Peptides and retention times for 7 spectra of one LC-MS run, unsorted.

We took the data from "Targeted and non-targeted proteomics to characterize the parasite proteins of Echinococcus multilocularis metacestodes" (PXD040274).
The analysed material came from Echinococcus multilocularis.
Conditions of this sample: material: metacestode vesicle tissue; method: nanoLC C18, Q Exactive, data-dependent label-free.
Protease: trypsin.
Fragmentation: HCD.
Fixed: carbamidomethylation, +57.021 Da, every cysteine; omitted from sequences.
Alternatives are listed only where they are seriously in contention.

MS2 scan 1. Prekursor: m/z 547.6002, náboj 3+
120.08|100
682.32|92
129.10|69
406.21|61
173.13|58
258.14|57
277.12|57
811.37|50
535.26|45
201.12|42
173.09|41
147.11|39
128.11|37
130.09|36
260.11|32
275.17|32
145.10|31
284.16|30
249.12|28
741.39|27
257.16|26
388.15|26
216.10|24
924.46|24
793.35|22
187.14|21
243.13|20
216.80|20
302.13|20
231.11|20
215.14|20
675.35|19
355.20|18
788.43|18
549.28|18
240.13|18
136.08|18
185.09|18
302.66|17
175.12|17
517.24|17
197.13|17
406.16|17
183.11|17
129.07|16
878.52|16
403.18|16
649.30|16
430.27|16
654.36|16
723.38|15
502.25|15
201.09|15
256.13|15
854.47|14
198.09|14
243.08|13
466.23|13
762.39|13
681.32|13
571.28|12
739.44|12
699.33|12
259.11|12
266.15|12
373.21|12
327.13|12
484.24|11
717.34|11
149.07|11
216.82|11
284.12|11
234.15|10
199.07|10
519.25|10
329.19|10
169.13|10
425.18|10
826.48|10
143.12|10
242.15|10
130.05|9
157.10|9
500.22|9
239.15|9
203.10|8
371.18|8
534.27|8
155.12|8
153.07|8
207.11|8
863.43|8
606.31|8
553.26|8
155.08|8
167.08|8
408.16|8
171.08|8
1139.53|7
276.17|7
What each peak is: imm. F at 120.08, y1-H2O+ at 129.10, y1-NH3+ at 130.09, internal TA-CO at 145.10, y1+ at 147.11, internal TA-H2O at 155.08, internal TA at 173.09, a2+ at 173.13, b2-H2O+ at 183.11, internal TT-H2O at 185.09, internal SQ-H2O at 198.09, internal AE at 201.09, b2+ at 201.12, internal TT at 203.10, internal LE-CO at 215.14, internal SQ at 216.10, internal QL at 242.15, internal LE at 243.13, internal EF-CO at 249.12, y2-H2O+ at 257.16, y2-NH3+ at 258.14, internal EF-H2O at 259.11, internal MQ at 260.11, y2+ at 275.17, internal EF at 277.12, internal TAE-H2O at 284.12, b3-H2O+ at 284.16, internal TAE at 302.13, b4-H2O+ at 355.20, b4+ at 373.21, internal EFE-H2O at 388.15, internal TTAE at 403.18, internal EFE at 406.16, y3+ at 406.21, internal FEM at 408.16, b5-H2O+ at 484.24, b5+ at 502.25, y4-H2O+ at 517.24, y4+ at 535.26, b6-H2O+ at 571.28, y5+ at 682.32, b7-H2O+ at 699.33, b7+ at 717.34, y6-H2O+ at 793.35, y6+ at 811.37, y7+ at 924.46, y9+ at 1139.53
First choice: VTTAESQLEFEMQK (high, 99%)
tR = 29.6 min

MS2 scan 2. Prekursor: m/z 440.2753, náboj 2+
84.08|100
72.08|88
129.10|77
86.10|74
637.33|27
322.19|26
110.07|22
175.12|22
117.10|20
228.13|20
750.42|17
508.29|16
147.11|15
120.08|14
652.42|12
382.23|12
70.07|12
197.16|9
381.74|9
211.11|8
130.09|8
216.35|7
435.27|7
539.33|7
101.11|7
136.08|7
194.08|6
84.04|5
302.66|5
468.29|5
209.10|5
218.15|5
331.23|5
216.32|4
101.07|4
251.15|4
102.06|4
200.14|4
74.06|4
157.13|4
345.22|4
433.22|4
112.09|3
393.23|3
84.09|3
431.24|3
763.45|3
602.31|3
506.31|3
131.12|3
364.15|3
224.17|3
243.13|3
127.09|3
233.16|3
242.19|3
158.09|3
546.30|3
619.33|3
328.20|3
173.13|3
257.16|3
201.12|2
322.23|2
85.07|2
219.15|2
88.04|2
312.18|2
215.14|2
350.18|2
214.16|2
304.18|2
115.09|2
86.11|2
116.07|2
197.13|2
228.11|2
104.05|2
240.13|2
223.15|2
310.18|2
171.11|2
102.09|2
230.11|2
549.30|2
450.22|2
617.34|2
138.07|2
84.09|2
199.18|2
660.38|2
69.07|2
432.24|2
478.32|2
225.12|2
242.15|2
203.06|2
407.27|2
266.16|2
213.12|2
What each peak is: imm. V at 72.08, imm. Q-NH3 at 84.04, imm. K-NH3 at 84.08, imm. L/I at 86.10, imm. Q at 101.07, imm. K at 101.11, imm. H at 110.07, y1-H2O+ at 129.10, y1-NH3+ at 130.09, y1+ at 147.11, a2+ at 200.14, y2-NH3+ at 201.12, b2-NH3+ at 211.11, y2+ at 218.15, b2+ at 228.13, b5-H2O++ at 266.16, internal IAH at 322.19, y3+ at 331.23, y7-NH3++ at 382.23, internal AHIA at 393.23, internal IAHI at 435.27, y4+ at 468.29, y5+ at 539.33, y6+ at 652.42, y7-NH3+ at 763.45
First choice: VQIAHIAK (high, 99%)
tR = 16.8 min

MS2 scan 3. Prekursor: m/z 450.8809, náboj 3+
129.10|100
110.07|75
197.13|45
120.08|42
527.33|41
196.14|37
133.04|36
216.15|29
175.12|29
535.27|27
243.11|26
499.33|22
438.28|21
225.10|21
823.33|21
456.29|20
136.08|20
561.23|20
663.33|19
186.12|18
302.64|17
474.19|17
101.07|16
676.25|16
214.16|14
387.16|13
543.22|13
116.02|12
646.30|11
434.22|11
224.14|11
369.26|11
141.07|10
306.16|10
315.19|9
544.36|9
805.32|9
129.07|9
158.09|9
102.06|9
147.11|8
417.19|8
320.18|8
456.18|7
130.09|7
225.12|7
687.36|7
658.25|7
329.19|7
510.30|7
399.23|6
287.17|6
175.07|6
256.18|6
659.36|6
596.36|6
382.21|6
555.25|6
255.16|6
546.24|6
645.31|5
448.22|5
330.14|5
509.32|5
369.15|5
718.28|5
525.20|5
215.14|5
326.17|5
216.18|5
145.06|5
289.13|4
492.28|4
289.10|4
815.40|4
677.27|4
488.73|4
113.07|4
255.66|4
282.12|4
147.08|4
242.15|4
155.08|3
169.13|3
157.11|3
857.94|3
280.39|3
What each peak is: a1+ at 101.07, imm. H at 110.07, imm. F at 120.08, a2+ at 214.16, b2-H2O+ at 224.14, y2-H2O+ at 225.10, b2-NH3+ at 225.12, b2+ at 242.15, y2+ at 243.11, internal GSH at 282.12, b3-NH3+ at 326.17, b6-H2O++ at 329.19, y3+ at 330.14, y4-H2O+ at 369.15, b4-H2O+ at 382.21, y4+ at 387.16, internal GKFD at 448.22, y5-H2O+ at 456.18, y5+ at 474.19, b5-H2O+ at 510.30, y6-H2O+ at 543.22, y11-H2O++ at 546.24, y11++ at 555.25, y6+ at 561.23, y7-H2O+ at 658.25, y7+ at 676.25, y8-H2O+ at 805.32, y8+ at 823.33
First choice: QLTGKFDSSGSHS (high, 99%)
Apparently also in the isolation window: RVISACQTQMR (3+), giving y1+ at 175.12, b2+ at 256.18, y2+ at 306.16, b3+ at 369.26, b4+ at 456.29, b5+ at 527.33, y4+ at 535.27, y5+ at 663.33, b6+ at 687.36
tR = 16.3 min

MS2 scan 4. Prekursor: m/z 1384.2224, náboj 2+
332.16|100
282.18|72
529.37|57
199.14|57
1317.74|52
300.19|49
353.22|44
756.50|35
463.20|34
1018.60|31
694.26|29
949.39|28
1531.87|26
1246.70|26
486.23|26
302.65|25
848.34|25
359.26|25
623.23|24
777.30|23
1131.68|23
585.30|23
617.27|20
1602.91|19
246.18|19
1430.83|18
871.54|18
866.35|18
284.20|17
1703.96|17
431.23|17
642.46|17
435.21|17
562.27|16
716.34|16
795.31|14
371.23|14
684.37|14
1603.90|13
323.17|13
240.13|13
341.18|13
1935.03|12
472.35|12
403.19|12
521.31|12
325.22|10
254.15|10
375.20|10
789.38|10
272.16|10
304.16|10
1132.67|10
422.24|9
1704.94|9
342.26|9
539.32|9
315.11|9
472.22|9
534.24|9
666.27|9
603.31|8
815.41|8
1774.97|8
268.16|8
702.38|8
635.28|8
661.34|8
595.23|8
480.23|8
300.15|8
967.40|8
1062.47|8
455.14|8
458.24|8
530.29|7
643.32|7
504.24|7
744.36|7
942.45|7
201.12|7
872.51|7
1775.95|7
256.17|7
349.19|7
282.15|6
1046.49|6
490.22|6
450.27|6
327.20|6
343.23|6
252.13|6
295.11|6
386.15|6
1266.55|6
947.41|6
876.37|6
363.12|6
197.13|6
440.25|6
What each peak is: b2+ at 199.14, internal VT at 201.12, internal APA at 240.13, y2+ at 246.18, internal VTA-H2O at 254.15, internal VTA at 272.16, b3-H2O+ at 282.18, internal IGL at 284.20, internal YM at 295.11, internal IAD at 300.15, b3+ at 300.19, internal PAY at 332.16, internal TAPA at 341.18, a4+ at 343.23, b4-H2O+ at 353.22, y3+ at 359.26, internal MCA at 363.12, b4+ at 371.23, b5-H2O+ at 450.27, internal YMC at 455.14, internal PAYM at 463.20, y4+ at 472.35, b6-H2O+ at 521.31, y5+ at 529.37, b6+ at 539.32, internal PAYMC at 623.23, y6+ at 642.46, b7-H2O+ at 684.37, internal PAYMCA at 694.26, b7+ at 702.38, y7+ at 756.50, b8-H2O+ at 815.41, y8+ at 871.54, y9+ at 1018.60, b10-H2O+ at 1046.49, y10+ at 1131.68, y11+ at 1246.70, y12+ at 1317.74, y13+ at 1430.83, y14+ at 1531.87, y15+ at 1602.91, y16+ at 1703.96, y17+ at 1774.97, y18+ at 1935.03
First choice: VVTAPAYMCATATIADIFDNIGLLVK (high, 99%)
tR = 52.7 min

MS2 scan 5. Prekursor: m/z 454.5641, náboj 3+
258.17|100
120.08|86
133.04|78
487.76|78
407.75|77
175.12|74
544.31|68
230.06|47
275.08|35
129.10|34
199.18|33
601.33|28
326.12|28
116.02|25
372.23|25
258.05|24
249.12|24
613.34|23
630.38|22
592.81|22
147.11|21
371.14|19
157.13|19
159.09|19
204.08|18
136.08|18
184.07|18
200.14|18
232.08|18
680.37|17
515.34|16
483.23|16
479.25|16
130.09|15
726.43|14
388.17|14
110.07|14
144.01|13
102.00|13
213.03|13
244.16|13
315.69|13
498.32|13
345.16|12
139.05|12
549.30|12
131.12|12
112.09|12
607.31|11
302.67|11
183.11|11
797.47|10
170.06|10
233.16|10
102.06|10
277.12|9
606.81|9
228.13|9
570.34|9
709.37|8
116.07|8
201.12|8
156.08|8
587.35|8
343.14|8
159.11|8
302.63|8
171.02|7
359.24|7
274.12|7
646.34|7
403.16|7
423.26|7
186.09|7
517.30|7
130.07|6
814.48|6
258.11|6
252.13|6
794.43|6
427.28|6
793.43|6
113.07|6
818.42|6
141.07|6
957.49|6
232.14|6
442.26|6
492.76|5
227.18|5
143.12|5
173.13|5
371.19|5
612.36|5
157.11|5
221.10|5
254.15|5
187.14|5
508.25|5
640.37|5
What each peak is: imm. R-NH3 at 112.09, a1+ at 133.04, y1-H2O+ at 157.11, y1+ at 175.12, internal NL-CO at 200.14, internal CA-CO at 204.08, internal NL at 228.13, internal CA at 232.08, b2-NH3+ at 258.05, y4++ at 258.17, internal LC at 274.12, b2+ at 275.08, y5++ at 315.69, internal LCA at 345.16, b3-NH3+ at 371.14, y6++ at 372.23, b3+ at 388.17, y7++ at 407.75, y3-NH3+ at 427.28, y8-NH3++ at 479.25, y8++ at 487.76, y4-NH3+ at 498.32, y4+ at 515.34, y9++ at 544.31, y10-NH3++ at 592.81, y10++ at 601.33, y5-H2O+ at 612.36, y5-NH3+ at 613.34, y6-NH3+ at 726.43, y7-NH3+ at 797.47, y8-NH3+ at 957.49
First choice: CNLCALDAIRR (high, 99%)
tR = 26.6 min

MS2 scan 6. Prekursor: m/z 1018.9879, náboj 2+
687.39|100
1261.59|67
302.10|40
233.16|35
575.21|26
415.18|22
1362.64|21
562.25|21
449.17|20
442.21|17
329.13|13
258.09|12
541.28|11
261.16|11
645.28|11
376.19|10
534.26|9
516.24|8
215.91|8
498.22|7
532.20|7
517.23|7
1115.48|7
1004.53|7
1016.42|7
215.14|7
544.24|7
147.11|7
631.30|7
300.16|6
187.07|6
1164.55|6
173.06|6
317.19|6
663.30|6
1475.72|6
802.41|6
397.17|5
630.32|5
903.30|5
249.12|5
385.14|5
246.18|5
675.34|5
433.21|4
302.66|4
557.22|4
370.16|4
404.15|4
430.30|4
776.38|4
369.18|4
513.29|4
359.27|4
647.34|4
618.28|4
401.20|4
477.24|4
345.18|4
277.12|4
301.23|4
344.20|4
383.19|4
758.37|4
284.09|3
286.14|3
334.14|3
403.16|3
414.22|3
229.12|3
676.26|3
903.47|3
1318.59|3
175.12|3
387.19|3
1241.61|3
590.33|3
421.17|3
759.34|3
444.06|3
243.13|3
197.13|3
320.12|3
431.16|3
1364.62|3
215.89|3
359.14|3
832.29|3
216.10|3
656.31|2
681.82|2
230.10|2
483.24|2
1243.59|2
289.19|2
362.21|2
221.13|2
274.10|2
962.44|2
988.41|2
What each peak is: y1+ at 147.11, internal DG at 173.06, internal GE at 187.07, internal IT-H2O at 197.13, internal IT at 215.14, internal ID at 229.12, internal PC-CO at 230.10, a2+ at 233.16, internal EI at 243.13, y2+ at 246.18, internal PC at 258.09, b2+ at 261.16, internal DGE-H2O at 284.09, internal IDG at 286.14, internal GEI at 300.16, internal DGE at 302.10, internal PCA at 329.13, y3+ at 359.27, b3+ at 376.19, internal GEIT at 401.20, internal IDGE at 415.18, y4+ at 430.30, b4+ at 433.21, internal PCAL at 442.21, a5+ at 534.26, internal PCALV at 541.28, b5-H2O+ at 544.24, b5+ at 562.25, internal PCTTD at 575.21, y5+ at 590.33, y11++ at 631.30, a6+ at 647.34, b6+ at 675.34, y12++ at 681.82, y6+ at 687.39, b7-H2O+ at 758.37, b7+ at 776.38, y7+ at 802.41, y10+ at 1164.55, y11-H2O+ at 1243.59, y11+ at 1261.59, y12+ at 1362.64, y13+ at 1475.72
First choice: FIDGEITPCTTDPCALVK (high, 99%)
tR = 35.1 min

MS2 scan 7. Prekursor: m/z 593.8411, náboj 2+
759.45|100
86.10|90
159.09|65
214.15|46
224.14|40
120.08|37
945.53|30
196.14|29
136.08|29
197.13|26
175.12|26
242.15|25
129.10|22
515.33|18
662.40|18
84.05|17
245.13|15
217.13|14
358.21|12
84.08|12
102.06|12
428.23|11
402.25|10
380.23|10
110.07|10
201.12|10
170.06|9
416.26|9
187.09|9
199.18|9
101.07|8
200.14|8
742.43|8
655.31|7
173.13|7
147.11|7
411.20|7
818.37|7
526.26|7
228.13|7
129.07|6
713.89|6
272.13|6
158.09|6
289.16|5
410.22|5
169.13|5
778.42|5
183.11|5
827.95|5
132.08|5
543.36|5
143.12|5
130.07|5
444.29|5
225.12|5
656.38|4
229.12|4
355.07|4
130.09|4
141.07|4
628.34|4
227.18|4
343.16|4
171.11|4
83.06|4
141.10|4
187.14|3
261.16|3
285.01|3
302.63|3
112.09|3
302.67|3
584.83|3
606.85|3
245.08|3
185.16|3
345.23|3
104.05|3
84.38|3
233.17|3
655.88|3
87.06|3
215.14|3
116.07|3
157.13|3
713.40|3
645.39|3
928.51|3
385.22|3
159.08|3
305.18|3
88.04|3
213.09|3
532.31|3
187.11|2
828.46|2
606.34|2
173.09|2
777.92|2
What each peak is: imm. Q-NH3 at 84.05, imm. L/I at 86.10, imm. N at 87.06, a1+ at 101.07, imm. R-NH3 at 112.09, imm. F at 120.08, y1-NH3+ at 158.09, imm. W at 159.09, y1+ at 175.12, internal LI-CO at 199.18, internal IN-CO at 200.14, a2+ at 214.15, internal PF-CO at 217.13, b2-H2O+ at 224.14, b2-NH3+ at 225.12, internal LI at 227.18, internal IN at 228.13, internal FL-CO at 233.17, b2+ at 242.15, internal PF at 245.13, internal FL at 261.16, y2-NH3+ at 272.13, y2+ at 289.16, internal PFL at 358.21, y6++ at 380.23, y3-NH3+ at 385.22, y3+ at 402.25, b3-H2O+ at 410.22, b3-NH3+ at 411.20, b3+ at 428.23, y4+ at 515.33, prec-H2O++ at 584.83, y5+ at 662.40, y6-NH3+ at 742.43, y6+ at 759.45, y7-NH3+ at 928.51, y7+ at 945.53
First choice: QLWPFLINR (high, 99%)
tR = 42.5 min